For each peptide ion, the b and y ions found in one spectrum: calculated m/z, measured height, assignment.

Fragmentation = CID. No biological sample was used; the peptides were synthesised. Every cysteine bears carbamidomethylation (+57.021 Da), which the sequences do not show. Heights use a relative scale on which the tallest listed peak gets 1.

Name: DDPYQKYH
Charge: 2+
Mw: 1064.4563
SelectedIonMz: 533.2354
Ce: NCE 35
mz: [156.077, 231.061, 319.140, 328.114, 369.682, 418.208, 447.235, 455.701, 475.722, 491.177, 575.294, 619.236, 738.357, 747.331, 835.410, 910.394, 950.437]
rel_int: [0.02, 0.01, 0.02, 0.01, 0.01, 1.00, 0.03, 0.01, 0.20, 0.01, 0.06, 0.01, 0.05, 0.01, 0.05, 0.05, 0.01]
ann: ["y1", "b2", "y2", "b3", "y5^2", "y6^2", "y3", "b7^2", "y7^2", "b4", "y4", "b5", "y5", "b6", "y6", "b7", "y7"]

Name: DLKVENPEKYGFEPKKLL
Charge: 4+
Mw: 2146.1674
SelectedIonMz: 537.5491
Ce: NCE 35
mz: [179.110, 187.144, 200.148, 229.118, 243.162, 245.186, 251.192, 292.185, 293.166, 299.718, 311.192, 350.187, 351.857, 357.213, 364.239, 365.546, 373.281, 406.212, 408.245, 425.219, 437.773, 451.259, 456.282, 463.235, 466.284, 474.242, 483.610, 501.376, 517.256, 521.624, 547.816, 549.607, 564.638, 585.324, 592.305, 597.661, 598.429, 608.814, 637.325, 640.359, 672.698, 676.385, 678.054, 699.367, 724.911, 727.471, 775.380, 781.932, 796.420, 846.454, 874.540, 895.988, 925.463, 931.561, 1008.544, 1053.557, 1094.625, 1222.719, 1420.711, 1691.900]
rel_int: [0.01, 0.04, 0.01, 0.13, 0.08, 0.08, 0.03, 0.02, 0.03, 0.70, 0.02, 0.04, 0.02, 0.09, 0.07, 0.06, 0.11, 0.23, 0.09, 0.10, 0.04, 0.06, 0.13, 0.26, 0.26, 0.09, 0.74, 0.24, 0.19, 0.22, 0.30, 0.06, 0.16, 0.23, 0.07, 0.75, 0.59, 0.06, 0.07, 1.00, 0.08, 0.25, 0.04, 0.35, 0.31, 0.09, 0.21, 0.17, 0.05, 0.11, 0.03, 0.05, 0.06, 0.03, 0.01, 0.01, 0.02, 0.01, 0.01, 0.01]
ann: ["b3^2", "y3^2", "y5^3", "b2", "y6^3", "y2", "y4^2", "y7^3", "b5^2", "y5^2", "y8^3", "b6^2", "b9^3", "b3", "y6^2", "y9^3", "y3", "b10^3", "y10^3", "b11^3", "y7^2", "y11^3", "b4", "b8^2", "y8^2", "b12^3", "y12^3", "y4", "b13^3", "y13^3", "y9^2", "b14^3", "y14^3", "b5", "b15^3", "y15^3", "y5", "b10^2", "b11^2", "y16^3", "b17^3", "y11^2", "y17^3", "b6", "y12^2", "y6", "b13^2", "y13^2", "b7", "y14^2", "y7", "y15^2", "b8", "y8", "b17^2", "b9", "y9", "y10", "b12", "y14"]

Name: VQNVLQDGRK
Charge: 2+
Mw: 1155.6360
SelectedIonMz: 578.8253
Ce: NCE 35
mz: [228.134, 303.214, 342.177, 358.706, 360.235, 408.240, 441.246, 465.262, 475.262, 505.773, 529.291, 554.330, 603.321, 682.388, 716.405, 797.415, 815.473, 854.437, 929.516, 1010.538, 1057.575]
rel_int: [0.29, 0.01, 0.32, 0.03, 0.32, 0.01, 0.22, 0.43, 0.25, 0.02, 0.25, 0.09, 0.38, 0.04, 1.00, 0.14, 0.26, 0.01, 0.83, 0.08, 0.01]
ann: ["b2", "y2", "b3", "y6^2", "y3", "y7^2", "b4", "y8^2", "y4", "b9^2", "y9^2", "b5", "y5", "b6", "y6", "b7", "y7", "b8", "y8", "b9", "y9"]

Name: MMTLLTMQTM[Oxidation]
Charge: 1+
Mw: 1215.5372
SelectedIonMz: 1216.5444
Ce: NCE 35
mz: [395.159, 526.200, 590.304, 627.248, 691.352, 740.332, 822.392, 853.416, 950.451, 954.463, 1051.498, 1085.504]
rel_int: [0.48, 0.49, 0.18, 0.79, 0.68, 0.65, 1.00, 0.27, 0.67, 0.19, 0.69, 0.28]
ann: ["y3", "y4", "b5", "y5", "b6", "y6", "b7", "y7", "b8", "y8", "b9", "y9"]

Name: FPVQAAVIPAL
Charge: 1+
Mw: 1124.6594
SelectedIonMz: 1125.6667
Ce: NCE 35
mz: [344.197, 413.276, 472.255, 512.344, 543.293, 583.381, 614.330, 654.419, 713.398, 782.477, 826.482, 881.545, 923.535, 978.598, 994.572]
rel_int: [0.01, 0.01, 0.04, 0.01, 0.02, 0.01, 0.05, 0.01, 0.28, 0.01, 1.00, 0.01, 0.02, 0.01, 0.08]
ann: ["b3", "y4", "b4", "y5", "b5", "y6", "b6", "y7", "b7", "y8", "b8", "y9", "b9", "y10", "b10"]

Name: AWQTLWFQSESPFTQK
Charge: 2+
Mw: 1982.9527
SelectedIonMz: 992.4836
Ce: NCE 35
mz: [376.219, 386.182, 462.227, 487.230, 523.287, 526.256, 599.791, 600.314, 620.340, 692.830, 707.372, 749.372, 786.393, 836.415, 863.925, 923.447, 933.462, 956.965, 1051.505, 1061.520, 1148.552, 1198.574, 1277.595, 1364.627, 1384.653, 1461.680, 1497.737, 1598.785, 1608.748, 1709.796, 1726.844, 1837.854]
rel_int: [0.14, 0.03, 0.01, 0.08, 0.03, 0.01, 0.01, 0.19, 0.88, 0.01, 0.80, 0.01, 0.32, 0.22, 0.07, 0.67, 0.22, 0.02, 0.39, 0.23, 0.12, 0.90, 0.23, 0.46, 1.00, 0.01, 0.08, 0.12, 0.10, 0.06, 0.01, 0.05]
ann: ["y3", "b3", "y8^2", "b4", "y4", "y9^2", "y10^2", "b5", "y5", "y11^2", "y6", "y12^2", "b6", "y7", "y14^2", "y8", "b7", "y15^2", "y9", "b8", "b9", "y10", "b10", "b11", "y11", "b12", "y12", "y13", "b13", "b14", "y14", "b15"]

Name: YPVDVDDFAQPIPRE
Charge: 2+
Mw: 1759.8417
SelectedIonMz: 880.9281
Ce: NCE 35
mz: [261.123, 304.162, 360.192, 401.214, 475.219, 479.261, 514.298, 574.287, 594.288, 611.351, 689.314, 701.336, 739.410, 750.870, 799.396, 804.341, 807.402, 810.447, 951.409, 957.515, 1022.447, 1072.542, 1150.505, 1187.569, 1247.558, 1286.638, 1360.642, 1401.664, 1457.695, 1500.733, 1597.786]
rel_int: [0.01, 0.01, 0.04, 0.41, 0.10, 0.01, 0.03, 0.07, 0.02, 1.00, 0.11, 0.01, 0.19, 0.01, 0.14, 0.14, 0.12, 0.21, 0.04, 0.27, 0.06, 0.21, 0.25, 0.38, 0.01, 0.15, 0.19, 0.22, 0.01, 0.10, 0.01]
ann: ["b2", "y2", "b3", "y3", "b4", "y8^2", "y4", "b5", "y10^2", "y5", "b6", "y12^2", "y6", "y13^2", "y14^2", "b7", "b14^2", "y7", "b8", "y8", "b9", "y9", "b10", "y10", "b11", "y11", "b12", "y12", "b13", "y13", "y14"]

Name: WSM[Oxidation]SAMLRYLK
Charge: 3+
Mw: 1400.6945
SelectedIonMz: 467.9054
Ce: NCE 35
mz: [147.113, 212.134, 260.197, 274.119, 290.184, 346.726, 412.247, 423.260, 447.765, 490.228, 491.281, 508.186, 564.799, 579.223, 579.361, 608.315, 628.302, 692.445, 710.264, 823.348, 823.486, 979.449, 981.555, 1142.512]
rel_int: [0.02, 0.02, 0.01, 0.05, 0.01, 0.03, 0.08, 0.19, 0.14, 0.04, 0.24, 0.01, 0.33, 0.02, 0.02, 1.00, 0.19, 0.01, 0.01, 0.01, 0.01, 0.01, 0.01, 0.01]
ann: ["y1", "y3^2", "y2", "b2", "y4^2", "y5^2", "y6^2", "y3", "y7^2", "b8^2", "y8^2", "b4", "y9^2", "b5", "y4", "y10^2", "b10^2", "y5", "b6", "b7", "y6", "b8", "y8", "b9"]

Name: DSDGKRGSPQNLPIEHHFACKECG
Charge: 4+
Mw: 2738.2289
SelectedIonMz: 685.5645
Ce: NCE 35
mz: [203.066, 236.070, 247.107, 252.108, 268.460, 300.811, 318.093, 327.123, 330.159, 343.497, 365.113, 375.115, 382.492, 402.186, 419.206, 425.506, 436.175, 451.557, 463.201, 489.251, 493.208, 495.552, 503.210, 504.705, 532.266, 533.247, 571.261, 571.763, 573.234, 577.952, 623.638, 628.305, 637.756, 646.298, 653.238, 659.311, 672.661, 675.309, 676.831, 694.298, 694.316, 696.340, 716.332, 724.275, 733.373, 742.824, 746.349, 789.048, 792.382, 797.895, 799.366, 803.364, 835.396, 846.397, 866.424, 871.344, 875.408, 888.740, 900.417, 920.417, 968.943, 1008.403, 1008.488, 1012.459, 1028.476, 1142.518, 1145.462, 1252.590, 1255.603, 1269.092, 1274.504, 1332.606]
rel_int: [0.01, 0.05, 0.01, 0.01, 0.02, 0.02, 0.01, 0.01, 0.02, 0.02, 0.02, 0.01, 0.02, 0.02, 0.02, 0.02, 0.04, 0.02, 0.02, 0.05, 0.06, 0.11, 0.02, 0.35, 0.03, 0.03, 0.16, 0.16, 0.29, 0.10, 0.25, 0.45, 0.08, 0.15, 0.18, 0.11, 0.12, 0.06, 0.57, 0.02, 0.02, 0.06, 0.07, 0.20, 0.07, 1.00, 0.04, 0.05, 0.06, 0.26, 0.15, 0.06, 0.13, 0.15, 0.54, 0.27, 0.03, 0.11, 0.04, 0.02, 0.04, 0.06, 0.06, 0.02, 0.05, 0.02, 0.02, 0.01, 0.03, 0.01, 0.01, 0.01]
ann: ["b2", "y2", "y4^2", "b5^2", "b8^3", "b9^3", "b3", "y5^2", "b6^2", "b10^3", "y3", "b4", "y9^3", "b8^2", "b12^3", "y10^3", "y7^2", "b13^3", "y11^3", "b14^3", "y4", "y12^3", "b5", "y8^2", "b15^3", "y13^3", "y14^3", "b11^2", "y9^2", "b16^3", "b17^3", "b12^2", "y10^2", "y16^3", "y5", "b6", "b18^3", "y17^3", "b13^2", "y11^2", "y18^3", "b19^3", "b7", "y6", "b14^2", "y12^2", "y19^3", "y20^3", "b21^3", "b15^2", "y13^2", "b8", "b22^3", "y22^3", "b16^2", "y7", "y23^3", "b23^3", "b9", "y15^2", "y16^2", "y8", "b18^2", "y17^2", "b10", "b11", "y9", "b22^2", "b12", "y22^2", "y10", "b23^2"]

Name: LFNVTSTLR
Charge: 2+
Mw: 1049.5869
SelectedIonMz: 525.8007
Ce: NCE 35
mz: [175.119, 261.160, 288.203, 289.169, 338.703, 375.203, 389.251, 395.725, 469.259, 474.271, 476.283, 575.319, 577.330, 662.351, 676.399, 763.398, 790.442, 876.483, 937.510]
rel_int: [0.01, 0.22, 0.03, 0.01, 0.01, 0.20, 0.09, 0.03, 0.04, 0.40, 0.25, 0.10, 0.88, 0.03, 0.28, 0.01, 1.00, 0.01, 0.04]
ann: ["y1", "b2", "y2", "y5^2", "y6^2", "b3", "y3", "y7^2", "y8^2", "b4", "y4", "b5", "y5", "b6", "y6", "b7", "y7", "b8", "y8"]